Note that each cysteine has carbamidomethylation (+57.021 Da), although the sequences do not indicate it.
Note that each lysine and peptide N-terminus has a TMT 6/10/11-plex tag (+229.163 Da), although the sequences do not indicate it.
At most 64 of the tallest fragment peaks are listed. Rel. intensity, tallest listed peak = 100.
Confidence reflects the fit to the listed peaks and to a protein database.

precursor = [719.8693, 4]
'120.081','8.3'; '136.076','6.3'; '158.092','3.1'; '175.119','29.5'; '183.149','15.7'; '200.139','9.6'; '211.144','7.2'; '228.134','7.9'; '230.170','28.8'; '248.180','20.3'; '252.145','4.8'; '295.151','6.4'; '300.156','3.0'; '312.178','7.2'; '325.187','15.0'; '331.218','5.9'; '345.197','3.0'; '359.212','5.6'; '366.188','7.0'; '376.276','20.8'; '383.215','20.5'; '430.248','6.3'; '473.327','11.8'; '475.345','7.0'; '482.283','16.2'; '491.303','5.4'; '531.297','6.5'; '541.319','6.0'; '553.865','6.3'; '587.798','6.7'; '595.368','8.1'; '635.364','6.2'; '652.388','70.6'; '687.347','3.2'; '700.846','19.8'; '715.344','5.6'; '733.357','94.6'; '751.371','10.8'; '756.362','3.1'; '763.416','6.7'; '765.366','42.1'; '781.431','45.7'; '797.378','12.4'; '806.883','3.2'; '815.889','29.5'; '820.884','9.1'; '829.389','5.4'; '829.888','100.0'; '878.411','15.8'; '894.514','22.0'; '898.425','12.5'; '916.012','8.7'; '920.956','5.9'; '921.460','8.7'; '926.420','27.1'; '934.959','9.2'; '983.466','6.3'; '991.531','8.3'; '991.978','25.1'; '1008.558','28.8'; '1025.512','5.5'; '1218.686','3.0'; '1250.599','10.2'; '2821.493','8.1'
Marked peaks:
mz,ion
175.119,y1
312.178,y2
383.215,y3
482.283,y4
595.368,y5
652.388,y6
781.431,y7
894.514,y8
1008.558,y9
1218.686,y11
359.212,b1
430.248,b2
531.297,b3
733.357,b5
587.798,b9^2
700.846,b11^2
765.366,b12^2
829.888,b13^2
878.411,b14^2
934.959,b15^2
991.978,b16^2
158.092,y1-NH3
295.151,y2-NH3
366.188,y3-NH3
635.364,y6-NH3
763.416,y7-H2O
991.531,y9-NH3
715.344,b5-H2O
756.362,b12-H2O^2
820.884,b13-H2O^2
983.466,b16-NH3^2
331.218,a1
183.149,internal-PL-CO
200.139,internal-LN-CO
211.144,internal-PL
228.134,internal-LN
300.156,internal-LEG
325.187,internal-PLN
230.170,intact tag
Leading candidate: EATSDPSRTPEEEPLNLEGLVAHR (99%)
Calculated mass: 2875.4515 Da
Precursor mass error: -1.2 ppm
Cleavages seen: 18 of 23
Organism: Homo sapiens
Stretches of unproven order: S4-D5, P6-T9, P10-E11

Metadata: Organism: Homo sapiens. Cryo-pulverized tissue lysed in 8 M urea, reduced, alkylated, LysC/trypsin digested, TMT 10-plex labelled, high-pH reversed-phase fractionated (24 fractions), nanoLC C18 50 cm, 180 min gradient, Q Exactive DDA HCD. Sample details: material: lung tissue; clinical group: never-smoker lung adenocarcinoma without EGFR or ALK alteration; extract: tryptic peptides, high-pH reversed-phase fraction, global proteome; fraction: 12. enzyme=trypsin. The mass spectrometer used was Q Exactive, with HCD as the fragmentation method.